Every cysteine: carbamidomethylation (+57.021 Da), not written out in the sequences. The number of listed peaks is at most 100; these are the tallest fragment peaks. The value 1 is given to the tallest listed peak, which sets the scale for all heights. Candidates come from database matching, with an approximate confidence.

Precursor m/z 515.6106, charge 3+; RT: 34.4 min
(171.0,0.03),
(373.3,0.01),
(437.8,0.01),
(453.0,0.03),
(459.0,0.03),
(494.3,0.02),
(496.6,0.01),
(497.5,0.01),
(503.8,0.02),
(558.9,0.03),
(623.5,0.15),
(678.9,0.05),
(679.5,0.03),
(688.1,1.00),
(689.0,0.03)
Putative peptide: GIEEELELSLEKR [0.99]
Chemical formula: C66H113N17O25
Calculated mass: 1543.8094 Da
Bonds covered: 4 of 12
Matched peaks: 171.0 [b2], 459.0 [y11³⁺], 494.3 [y8²⁺], 558.9 [y9²⁺], 623.5 [y10²⁺], 678.9 [y11-H2O²⁺], 688.1 [y11²⁺]

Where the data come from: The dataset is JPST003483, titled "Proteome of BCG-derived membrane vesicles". The sample material stems from Mycobacterium tuberculosis variant bovis BCG. The proteomes of membrane vesicles (extracellular vesicles) from Mycobacterium bovis BCG were compared between two culture conditions: static culture in Sauton's medium, used for vaccine production, and planktonic culture in Mueller-Hinton II broth. Two samples came from each condition. Sample conditions: strain: BCG; material: membrane vesicles; extract: SDS-PAGE in-gel tryptic digest. Digestion protease: trypsin. The measurements were made on LTQ Orbitrap Velos Pro. Fragment masses are of low resolution, good to about 0.5 m/z.